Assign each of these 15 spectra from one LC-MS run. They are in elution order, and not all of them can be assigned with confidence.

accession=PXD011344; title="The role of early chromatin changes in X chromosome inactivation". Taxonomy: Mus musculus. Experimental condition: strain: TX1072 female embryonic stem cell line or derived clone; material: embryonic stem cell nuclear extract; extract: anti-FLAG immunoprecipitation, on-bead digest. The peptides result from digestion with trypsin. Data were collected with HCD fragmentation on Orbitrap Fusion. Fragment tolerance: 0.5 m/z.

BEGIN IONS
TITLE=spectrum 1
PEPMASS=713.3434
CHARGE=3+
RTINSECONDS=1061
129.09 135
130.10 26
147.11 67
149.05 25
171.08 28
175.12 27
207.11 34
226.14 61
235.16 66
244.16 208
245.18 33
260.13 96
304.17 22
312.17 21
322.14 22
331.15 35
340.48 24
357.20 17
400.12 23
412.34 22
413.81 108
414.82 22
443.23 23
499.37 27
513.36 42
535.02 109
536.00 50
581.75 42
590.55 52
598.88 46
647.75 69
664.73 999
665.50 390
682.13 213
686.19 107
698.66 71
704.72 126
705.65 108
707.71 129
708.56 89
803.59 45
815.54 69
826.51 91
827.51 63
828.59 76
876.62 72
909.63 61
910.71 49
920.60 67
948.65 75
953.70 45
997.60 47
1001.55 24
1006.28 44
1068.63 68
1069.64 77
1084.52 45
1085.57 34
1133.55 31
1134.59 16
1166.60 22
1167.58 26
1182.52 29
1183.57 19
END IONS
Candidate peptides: {"FDFDVSDDKQLPCLVGDPK": "about even, 40%"}
Assigned peaks: y1-H2O 129.09, y1 147.11, a2 235.16, y2 244.16, b7²⁺ 413.81, b9²⁺ or y10²⁺ 535.02, y18³⁺ 664.73, b12²⁺ 704.72, prec-H2O³⁺ 707.71, b7 826.51, y8 828.59

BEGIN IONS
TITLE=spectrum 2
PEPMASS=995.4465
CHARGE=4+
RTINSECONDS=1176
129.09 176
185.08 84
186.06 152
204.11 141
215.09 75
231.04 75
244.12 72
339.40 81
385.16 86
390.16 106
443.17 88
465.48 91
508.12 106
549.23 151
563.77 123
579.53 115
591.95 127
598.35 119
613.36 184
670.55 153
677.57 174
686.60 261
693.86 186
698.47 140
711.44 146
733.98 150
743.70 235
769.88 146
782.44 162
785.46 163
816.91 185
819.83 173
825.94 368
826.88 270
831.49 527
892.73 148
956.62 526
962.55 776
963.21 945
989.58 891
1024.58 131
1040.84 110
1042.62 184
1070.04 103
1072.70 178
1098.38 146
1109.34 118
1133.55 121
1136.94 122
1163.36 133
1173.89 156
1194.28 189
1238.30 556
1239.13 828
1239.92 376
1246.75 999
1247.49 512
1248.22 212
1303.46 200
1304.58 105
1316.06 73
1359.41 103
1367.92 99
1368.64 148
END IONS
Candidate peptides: no reliable match

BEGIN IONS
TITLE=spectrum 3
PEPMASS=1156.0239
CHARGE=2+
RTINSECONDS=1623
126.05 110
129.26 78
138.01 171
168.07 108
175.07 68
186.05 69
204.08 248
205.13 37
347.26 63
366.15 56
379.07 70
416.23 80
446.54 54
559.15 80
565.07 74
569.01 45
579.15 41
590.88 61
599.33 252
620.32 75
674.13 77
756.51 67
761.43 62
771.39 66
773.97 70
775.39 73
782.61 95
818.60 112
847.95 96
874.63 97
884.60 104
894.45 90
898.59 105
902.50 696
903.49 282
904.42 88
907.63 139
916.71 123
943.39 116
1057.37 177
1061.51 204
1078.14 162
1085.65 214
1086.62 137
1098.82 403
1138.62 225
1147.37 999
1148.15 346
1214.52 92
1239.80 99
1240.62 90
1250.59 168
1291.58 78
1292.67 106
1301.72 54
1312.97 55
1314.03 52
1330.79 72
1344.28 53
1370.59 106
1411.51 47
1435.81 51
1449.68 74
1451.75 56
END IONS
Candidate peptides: unassigned

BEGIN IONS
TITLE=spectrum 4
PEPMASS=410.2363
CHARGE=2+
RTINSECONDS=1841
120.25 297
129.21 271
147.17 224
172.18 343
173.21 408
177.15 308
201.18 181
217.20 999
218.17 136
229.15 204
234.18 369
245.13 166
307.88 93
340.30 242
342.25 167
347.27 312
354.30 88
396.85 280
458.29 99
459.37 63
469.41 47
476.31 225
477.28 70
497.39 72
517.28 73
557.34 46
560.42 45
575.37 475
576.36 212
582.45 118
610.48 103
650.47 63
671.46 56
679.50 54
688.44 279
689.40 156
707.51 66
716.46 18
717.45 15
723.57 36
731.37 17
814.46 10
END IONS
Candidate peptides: {"MLVELSK": "highly likely, 85%", "LMVELSK": "less likely, 10%"}
More than one peptide fits the precursor and some of the fragments.
Modified residues: none
Elemental formula: C36H66N8O11S
Stretches of unproven order: none
Assigned peaks for the leading candidate: y1-H2O 129.21, y1 147.17, a2 217.20, y2 234.18, b2 245.13, y3 347.27, y4-H2O 458.29, y4 476.31, y4 M+1 477.28, y5-H2O 557.34, y5 575.37, y5 M+1 576.36, y6-NH3 671.46, y6 688.44, y6 M+1 689.40

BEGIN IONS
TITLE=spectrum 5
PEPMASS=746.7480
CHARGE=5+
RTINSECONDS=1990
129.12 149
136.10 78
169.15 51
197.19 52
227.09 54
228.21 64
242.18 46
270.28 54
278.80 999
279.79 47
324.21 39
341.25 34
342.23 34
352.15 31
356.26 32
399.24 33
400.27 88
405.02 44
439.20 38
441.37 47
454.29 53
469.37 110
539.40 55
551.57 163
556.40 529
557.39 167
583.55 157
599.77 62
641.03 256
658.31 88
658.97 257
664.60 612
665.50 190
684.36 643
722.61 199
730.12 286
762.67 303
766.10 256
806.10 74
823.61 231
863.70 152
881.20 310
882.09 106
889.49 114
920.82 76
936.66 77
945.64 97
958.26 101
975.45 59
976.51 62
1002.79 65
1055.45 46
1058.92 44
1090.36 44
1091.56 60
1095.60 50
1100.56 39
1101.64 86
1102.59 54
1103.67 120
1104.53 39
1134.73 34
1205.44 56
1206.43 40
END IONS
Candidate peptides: {"KVQIPVSHPDPEPVSDNEDDSYDEEVHDPRAGR picked at isotope +1": "highly likely, 90%"}
Modified residues: none
Elemental formula: C157H238N46O60
Stretches of unproven order: K1-V2, P5-D10, P11-E12, P13-V14, V26-D28, P29-R33
Assigned peaks: imm(Y) 136.10, b2 228.21, y5²⁺ 278.80, b3 356.26, y8²⁺ 454.29, b4 469.37, y5-NH3 539.40, b10²⁺ 551.57, y5 556.40, y5 M+1 557.39, y10²⁺ 583.55, y11²⁺ 641.03, b12²⁺ 664.60, y12²⁺ 722.61, b14²⁺ 762.67, y13²⁺ 766.10, b15²⁺ 806.10, y14²⁺ 823.61, b16²⁺ 863.70, y15²⁺ 881.20, b8 or y8-H2O 889.49, y16²⁺ 945.64, y17²⁺ 1002.79, b10 1101.64, b10 M+1 1102.59, y19²⁺ 1103.67

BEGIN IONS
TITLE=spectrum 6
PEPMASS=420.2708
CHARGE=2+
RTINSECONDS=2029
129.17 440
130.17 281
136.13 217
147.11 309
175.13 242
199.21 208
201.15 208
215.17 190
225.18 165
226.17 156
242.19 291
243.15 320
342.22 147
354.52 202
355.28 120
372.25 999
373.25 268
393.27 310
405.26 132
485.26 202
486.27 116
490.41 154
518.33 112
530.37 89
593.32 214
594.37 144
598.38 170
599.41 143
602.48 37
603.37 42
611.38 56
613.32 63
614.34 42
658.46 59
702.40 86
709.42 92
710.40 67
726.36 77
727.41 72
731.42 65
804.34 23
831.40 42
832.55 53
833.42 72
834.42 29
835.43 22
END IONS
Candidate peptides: {"LQIIPGAK": "highly likely, 90%"}
Modified residues: none
Elemental formula: C39H70N10O10
Stretches of unproven order: P5-A7
Assigned peaks: y1-H2O 129.17, y1 147.11, y2-NH3 201.15, b2-NH3 225.18, b2 242.19, y5²⁺ 243.15, b3 355.28, y4 372.25, y4 M+1 373.25, y5 485.26, y6 598.38, y7-NH3 709.42, y7 726.36

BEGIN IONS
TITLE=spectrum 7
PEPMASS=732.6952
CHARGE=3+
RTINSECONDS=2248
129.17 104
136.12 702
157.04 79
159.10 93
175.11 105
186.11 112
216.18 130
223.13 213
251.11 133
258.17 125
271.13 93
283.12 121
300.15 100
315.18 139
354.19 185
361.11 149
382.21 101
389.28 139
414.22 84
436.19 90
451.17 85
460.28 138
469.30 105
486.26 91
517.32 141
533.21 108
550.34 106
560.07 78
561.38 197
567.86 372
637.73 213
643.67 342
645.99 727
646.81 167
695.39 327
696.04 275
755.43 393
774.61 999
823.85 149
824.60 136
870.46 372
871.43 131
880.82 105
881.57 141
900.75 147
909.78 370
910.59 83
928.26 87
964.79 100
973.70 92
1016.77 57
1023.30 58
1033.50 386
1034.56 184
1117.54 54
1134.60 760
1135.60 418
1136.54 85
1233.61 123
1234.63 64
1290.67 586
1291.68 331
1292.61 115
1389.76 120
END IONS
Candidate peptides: unidentified

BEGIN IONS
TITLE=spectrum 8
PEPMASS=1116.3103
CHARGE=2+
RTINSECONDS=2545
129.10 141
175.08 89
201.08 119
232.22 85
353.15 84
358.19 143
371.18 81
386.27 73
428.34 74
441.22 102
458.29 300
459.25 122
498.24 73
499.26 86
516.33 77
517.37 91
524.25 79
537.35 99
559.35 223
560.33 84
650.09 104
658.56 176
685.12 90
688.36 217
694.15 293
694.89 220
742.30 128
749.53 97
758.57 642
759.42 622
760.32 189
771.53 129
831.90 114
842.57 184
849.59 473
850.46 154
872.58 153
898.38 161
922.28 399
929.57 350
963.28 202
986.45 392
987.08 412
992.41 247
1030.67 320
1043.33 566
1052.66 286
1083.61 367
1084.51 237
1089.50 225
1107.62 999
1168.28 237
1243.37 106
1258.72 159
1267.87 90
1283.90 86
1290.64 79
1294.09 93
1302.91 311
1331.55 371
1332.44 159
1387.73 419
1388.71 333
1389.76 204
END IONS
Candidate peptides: unidentified

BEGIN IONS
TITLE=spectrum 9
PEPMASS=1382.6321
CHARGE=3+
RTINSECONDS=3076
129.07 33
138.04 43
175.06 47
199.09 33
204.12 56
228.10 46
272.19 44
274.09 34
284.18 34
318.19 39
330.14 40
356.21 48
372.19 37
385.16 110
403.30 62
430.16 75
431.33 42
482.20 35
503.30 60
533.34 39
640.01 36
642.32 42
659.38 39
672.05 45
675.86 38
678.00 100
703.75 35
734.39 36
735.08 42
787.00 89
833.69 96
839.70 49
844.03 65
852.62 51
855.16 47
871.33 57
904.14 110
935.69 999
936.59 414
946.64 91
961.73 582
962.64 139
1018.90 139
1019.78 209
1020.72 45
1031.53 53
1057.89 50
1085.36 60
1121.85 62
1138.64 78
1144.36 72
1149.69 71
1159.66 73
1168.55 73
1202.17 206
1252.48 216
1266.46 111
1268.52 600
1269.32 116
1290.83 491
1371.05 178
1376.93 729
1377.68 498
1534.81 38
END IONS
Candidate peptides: unidentified

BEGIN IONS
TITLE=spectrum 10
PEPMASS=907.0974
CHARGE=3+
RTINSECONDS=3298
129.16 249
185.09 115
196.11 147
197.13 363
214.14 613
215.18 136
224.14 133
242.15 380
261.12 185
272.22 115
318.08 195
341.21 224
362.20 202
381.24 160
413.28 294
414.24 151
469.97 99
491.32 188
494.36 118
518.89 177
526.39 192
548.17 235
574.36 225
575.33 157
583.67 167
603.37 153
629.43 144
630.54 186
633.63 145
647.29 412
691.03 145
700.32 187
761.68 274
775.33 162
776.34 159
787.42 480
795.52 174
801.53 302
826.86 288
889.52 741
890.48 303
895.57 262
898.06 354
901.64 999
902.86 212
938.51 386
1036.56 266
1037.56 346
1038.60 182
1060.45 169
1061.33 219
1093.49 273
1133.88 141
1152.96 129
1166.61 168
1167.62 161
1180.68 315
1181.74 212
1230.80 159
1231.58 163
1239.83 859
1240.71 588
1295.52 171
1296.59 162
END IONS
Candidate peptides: no peptide assigned

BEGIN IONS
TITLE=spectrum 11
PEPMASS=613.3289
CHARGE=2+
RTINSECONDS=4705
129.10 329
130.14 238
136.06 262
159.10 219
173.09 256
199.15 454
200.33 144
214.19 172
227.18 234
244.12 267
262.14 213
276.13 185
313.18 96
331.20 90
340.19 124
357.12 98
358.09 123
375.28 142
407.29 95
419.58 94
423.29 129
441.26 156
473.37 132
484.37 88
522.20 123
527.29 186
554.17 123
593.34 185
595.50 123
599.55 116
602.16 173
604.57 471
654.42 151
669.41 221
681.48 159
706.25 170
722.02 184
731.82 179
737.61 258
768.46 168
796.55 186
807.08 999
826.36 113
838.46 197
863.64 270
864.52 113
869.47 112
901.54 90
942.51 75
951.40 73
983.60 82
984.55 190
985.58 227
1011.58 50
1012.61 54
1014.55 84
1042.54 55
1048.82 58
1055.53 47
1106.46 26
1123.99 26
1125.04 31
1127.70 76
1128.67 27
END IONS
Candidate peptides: {"QLDTVDFFLK": "highly likely, 85%"}
Modified residues: none
Elemental formula: C58H88N12O17
Stretches of unproven order: Q1-L2, F8-K10
Assigned peaks: y1-H2O 129.10, a2 214.19, b3-NH3 340.19, b3 357.12, y3 407.29, b4-NH3 441.26, y4 554.17, prec-H2O²⁺ 604.57, b6-H2O 654.42, y5 669.41, y6 768.46, y7 869.47, y8 984.55

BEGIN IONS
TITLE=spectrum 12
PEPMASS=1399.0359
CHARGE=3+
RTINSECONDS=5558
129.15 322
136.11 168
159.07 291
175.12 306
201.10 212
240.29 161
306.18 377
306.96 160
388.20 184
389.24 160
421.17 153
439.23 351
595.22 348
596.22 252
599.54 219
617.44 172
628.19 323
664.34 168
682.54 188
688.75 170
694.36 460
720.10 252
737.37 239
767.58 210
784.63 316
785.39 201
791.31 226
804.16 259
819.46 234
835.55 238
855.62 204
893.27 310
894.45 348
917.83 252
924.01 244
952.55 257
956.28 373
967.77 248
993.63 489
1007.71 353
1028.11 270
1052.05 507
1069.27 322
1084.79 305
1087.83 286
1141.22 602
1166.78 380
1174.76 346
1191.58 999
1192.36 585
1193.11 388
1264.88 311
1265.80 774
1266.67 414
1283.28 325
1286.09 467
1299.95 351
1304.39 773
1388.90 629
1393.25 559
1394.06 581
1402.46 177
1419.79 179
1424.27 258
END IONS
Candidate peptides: {"IRLYAVEKNPNAVVTLENWQFEEWGSQVTVVSSDMR": "highly likely, 90%"}
Modified residues: none
Elemental formula: C187H288N50O58S
Stretches of unproven order: I1-A5, V6-V14, T15-E17, N18-F21, E22-Q27, T29-V30
Assigned peaks: imm(Y) 136.11, imm(W) 159.07, y1 175.12, y2 306.18, y3 421.17, y5 595.22, b5 617.44, y6 694.36, b14²⁺ 784.63, y15²⁺ 855.62, y8 894.45, b17²⁺ 956.28, y9 993.63, prec-H2O³⁺ 1393.25

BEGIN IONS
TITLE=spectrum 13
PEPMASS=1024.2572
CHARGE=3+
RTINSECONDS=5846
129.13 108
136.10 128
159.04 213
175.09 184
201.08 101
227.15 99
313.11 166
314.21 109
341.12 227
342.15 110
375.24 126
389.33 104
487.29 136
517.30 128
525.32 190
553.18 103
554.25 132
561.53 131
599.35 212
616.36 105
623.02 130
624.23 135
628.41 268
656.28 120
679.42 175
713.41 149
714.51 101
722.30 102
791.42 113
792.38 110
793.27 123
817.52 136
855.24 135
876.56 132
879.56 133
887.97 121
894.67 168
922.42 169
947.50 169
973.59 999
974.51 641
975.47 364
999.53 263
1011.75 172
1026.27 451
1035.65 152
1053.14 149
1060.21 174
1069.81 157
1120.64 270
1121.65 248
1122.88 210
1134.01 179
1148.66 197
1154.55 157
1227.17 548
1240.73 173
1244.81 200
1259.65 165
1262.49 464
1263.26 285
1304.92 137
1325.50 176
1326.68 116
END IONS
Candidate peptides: not identified

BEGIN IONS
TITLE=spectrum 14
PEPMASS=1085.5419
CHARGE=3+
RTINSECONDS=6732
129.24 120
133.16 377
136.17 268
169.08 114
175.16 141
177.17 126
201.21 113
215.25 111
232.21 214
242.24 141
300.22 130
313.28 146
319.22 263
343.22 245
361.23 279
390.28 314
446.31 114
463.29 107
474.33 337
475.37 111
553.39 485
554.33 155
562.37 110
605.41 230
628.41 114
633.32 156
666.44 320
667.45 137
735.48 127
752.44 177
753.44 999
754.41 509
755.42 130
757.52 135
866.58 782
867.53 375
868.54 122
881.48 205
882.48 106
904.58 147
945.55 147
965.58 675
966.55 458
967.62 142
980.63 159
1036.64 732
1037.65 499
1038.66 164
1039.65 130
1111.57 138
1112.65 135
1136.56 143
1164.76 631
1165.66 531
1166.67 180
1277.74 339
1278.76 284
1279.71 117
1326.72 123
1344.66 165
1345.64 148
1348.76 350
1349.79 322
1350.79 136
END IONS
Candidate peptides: none found

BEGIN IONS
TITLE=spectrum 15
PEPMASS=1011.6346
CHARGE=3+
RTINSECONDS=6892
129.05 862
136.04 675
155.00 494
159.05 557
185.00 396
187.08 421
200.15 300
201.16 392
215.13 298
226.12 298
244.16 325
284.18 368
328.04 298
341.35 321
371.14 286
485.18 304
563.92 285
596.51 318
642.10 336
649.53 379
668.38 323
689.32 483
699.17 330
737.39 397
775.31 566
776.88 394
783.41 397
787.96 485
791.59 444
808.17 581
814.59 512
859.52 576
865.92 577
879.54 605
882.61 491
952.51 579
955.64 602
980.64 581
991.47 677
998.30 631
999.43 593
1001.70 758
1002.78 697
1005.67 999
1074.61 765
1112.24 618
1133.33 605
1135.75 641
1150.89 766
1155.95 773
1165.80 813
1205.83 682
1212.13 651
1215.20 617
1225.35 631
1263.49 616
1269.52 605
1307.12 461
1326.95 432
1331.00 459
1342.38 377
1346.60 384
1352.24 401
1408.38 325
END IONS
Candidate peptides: unknown